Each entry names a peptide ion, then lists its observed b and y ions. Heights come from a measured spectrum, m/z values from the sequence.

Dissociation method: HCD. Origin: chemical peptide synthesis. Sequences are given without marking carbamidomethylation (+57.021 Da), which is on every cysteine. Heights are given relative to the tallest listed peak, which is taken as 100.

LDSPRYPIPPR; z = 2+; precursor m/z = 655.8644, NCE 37
- 175.119 26.3 = y1
- 229.118 9.9 = b2
- 272.172 4.2 = y2
- 316.150 1.7 = b3
- 366.687 1.9 = b6²⁺
- 369.224 26.9 = y3
- 415.214 4.5 = b7²⁺
- 449.767 2.1 = y7²⁺
- 482.309 1.7 = y4
- 498.293 11.9 = y8²⁺
- 541.809 100.0 = y9²⁺
- 569.304 6.2 = b5
- 579.361 29.8 = y5
- 599.322 3.0 = y10²⁺
- 732.367 6.7 = b6
- 742.425 18.2 = y6
- 829.420 4.5 = b7
- 942.504 22.9 = b8

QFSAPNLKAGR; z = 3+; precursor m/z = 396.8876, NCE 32
- 175.119 24.5 = y1
- 216.140 4.2 = y4²⁺
- 232.140 7.3 = y2
- 303.178 48.2 = y3
- 329.703 26.2 = y6²⁺
- 378.230 100.0 = y7²⁺
- 413.748 10.3 = y8²⁺
- 431.272 53.7 = y4
- 443.743 5.3 = b8²⁺
- 544.357 36.8 = y5
- 658.399 40.5 = y6
- 755.452 24.0 = y7
- 758.383 1.3 = b7
- 886.478 1.8 = b8

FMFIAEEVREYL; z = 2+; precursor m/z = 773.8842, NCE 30
- 132.102 7.6 = y1
- 279.116 64.6 = b2
- 295.165 6.1 = y2
- 426.185 52.1 = b3
- 539.269 3.7 = b4
- 580.309 15.4 = y4
- 679.377 17.2 = y5
- 808.420 21.0 = y6
- 937.463 42.9 = y7
- 1008.500 100.0 = y8
- 1121.584 48.8 = y9
- 1252.603 10.8 = b10
- 1268.652 43.3 = y10

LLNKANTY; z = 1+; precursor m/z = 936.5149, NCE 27
- 227.175 18.3 = b2
- 341.218 30.5 = b3
- 469.313 51.7 = b4
- 540.350 100.0 = b5
- 596.304 37.0 = y5
- 654.393 57.1 = b6
- 710.347 46.4 = y6
- 755.441 53.3 = b7
- 823.431 7.5 = y7

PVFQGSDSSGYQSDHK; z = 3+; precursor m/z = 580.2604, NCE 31
- 147.113 17.2 = y1
- 197.128 100.0 = b2
- 200.103 1.3 = y3²⁺
- 284.172 67.5 = y2
- 307.648 6.2 = y5²⁺
- 344.197 25.3 = b3
- 389.180 22.1 = y6²⁺
- 399.199 12.1 = y3
- 417.691 31.5 = y7²⁺
- 461.207 21.5 = y8²⁺
- 472.255 29.3 = b4
- 486.231 63.5 = y4
- 504.723 21.9 = y9²⁺
- 529.277 13.8 = b5
- 562.236 12.1 = y10²⁺
- 605.752 5.7 = y11²⁺
- 614.289 59.5 = y5
- 616.309 9.1 = b6
- 634.263 39.8 = y12²⁺
- 698.292 17.3 = y13²⁺
- 731.336 37.3 = b7
- 771.826 75.9 = y14²⁺
- 777.353 31.4 = y6
- 796.834 1.8 = b15²⁺
- 818.368 11.6 = b8
- 821.361 12.9 = y15²⁺
- 834.374 58.4 = y7
- 905.400 3.5 = b9
- 921.406 28.6 = y8
- 962.421 17.7 = b10
- 1008.438 18.2 = y9
- 1123.465 8.9 = y10
- 1125.485 3.0 = b11
- 1210.497 4.9 = y11
- 1267.519 31.7 = y12

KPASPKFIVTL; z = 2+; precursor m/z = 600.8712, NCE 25
- 132.102 11.5 = y1
- 226.155 11.7 = b2
- 233.150 81.4 = y2
- 297.192 5.8 = b3
- 332.218 13.8 = y3
- 384.224 9.0 = b4
- 435.266 9.0 = b8²⁺
- 484.800 84.4 = b9²⁺
- 535.324 100.0 = b10²⁺
- 536.824 30.1 = y10²⁺
- 592.370 87.3 = y5
- 609.372 6.0 = b6
- 756.440 7.4 = b7
- 817.518 10.9 = y7
- 869.524 26.2 = b8
- 904.550 6.4 = y8
- 968.593 73.1 = b9
- 975.587 15.7 = y9
- 1072.640 43.8 = y10

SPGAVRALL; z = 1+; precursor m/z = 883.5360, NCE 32
- 313.151 48.8 = b4
- 412.219 32.9 = b5
- 472.324 19.1 = y4
- 568.320 100.0 = b6
- 639.357 36.2 = b7
- 699.451 30.9 = y7
- 752.441 25.1 = b8

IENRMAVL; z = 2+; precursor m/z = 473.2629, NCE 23
- 132.102 47.5 = y1
- 231.170 24.8 = y2
- 243.134 20.8 = b2
- 302.207 0.6 = y3
- 322.663 1.6 = b5²⁺
- 358.181 32.6 = b6²⁺
- 407.716 23.4 = b7²⁺
- 416.721 0.6 = y7²⁺
- 513.278 4.7 = b4
- 589.349 2.3 = y5
- 644.318 8.2 = b5
- 703.392 48.8 = y6
- 715.356 100.0 = b6
- 814.424 95.9 = b7
- 832.435 34.5 = y7

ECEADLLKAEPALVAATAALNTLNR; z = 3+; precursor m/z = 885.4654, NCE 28
- 175.119 7.6 = y1
- 289.162 20.5 = y2
- 290.081 5.8 = b2
- 402.246 7.6 = y3
- 419.123 5.0 = b3
- 490.160 3.0 = b4
- 503.294 16.6 = y4
- 605.187 4.6 = b5
- 617.337 58.0 = y5
- 628.795 4.6 = b11²⁺
- 664.314 28.3 = b12²⁺
- 718.271 8.7 = b6
- 720.856 53.7 = b13²⁺
- 730.421 60.4 = y6
- 770.390 60.3 = b14²⁺
- 801.458 100.0 = y7
- 805.908 45.0 = b15²⁺
- 831.355 14.4 = b7
- 841.427 21.8 = b16²⁺
- 872.495 56.4 = y8
- 891.951 14.8 = b17²⁺
- 912.521 3.1 = y18²⁺
- 927.469 5.6 = b18²⁺
- 962.988 10.7 = b19²⁺
- 973.543 57.4 = y9
- 1019.530 6.2 = b20²⁺
- 1030.487 6.0 = b9
- 1044.580 46.0 = y10
- 1115.617 39.0 = y11
- 1159.530 19.6 = b10
- 1214.685 10.3 = y12
- 1327.620 6.1 = b12
- 1440.704 11.6 = b13
- 1539.772 5.4 = b14

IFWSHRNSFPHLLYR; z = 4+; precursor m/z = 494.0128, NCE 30
- 175.119 9.7 = y1
- 261.160 7.7 = b2
- 338.182 5.5 = y2
- 351.208 7.0 = y5²⁺
- 399.735 24.3 = y6²⁺
- 434.907 1.5 = y10³⁺
- 451.266 18.8 = y3
- 473.269 3.2 = y7²⁺
- 480.593 5.5 = y11³⁺
- 509.604 22.5 = y12³⁺
- 564.350 30.6 = y4
- 571.630 100.0 = y13³⁺
- 588.291 3.6 = b9²⁺
- 620.653 91.0 = y14³⁺
- 636.817 1.2 = b10²⁺
- 651.857 3.1 = y10²⁺
- 701.409 13.6 = y5
- 705.347 5.7 = b11²⁺
- 720.386 8.2 = y11²⁺
- 763.902 37.2 = y12²⁺
- 798.462 28.5 = y6
- 856.942 6.4 = y13²⁺

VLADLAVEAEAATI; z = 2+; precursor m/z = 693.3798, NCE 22
- 132.102 23.6 = y1
- 213.160 45.4 = b2
- 233.150 100.0 = y2
- 284.197 14.9 = b3
- 304.187 12.3 = y3
- 399.224 17.6 = b4
- 512.308 24.5 = b5
- 583.345 35.7 = b6
- 682.413 39.8 = b7
- 704.346 16.4 = y7
- 811.456 12.1 = b8
- 882.493 15.8 = b9
- 1011.536 27.6 = b10
- 1082.573 35.9 = b11
- 1153.610 39.0 = b12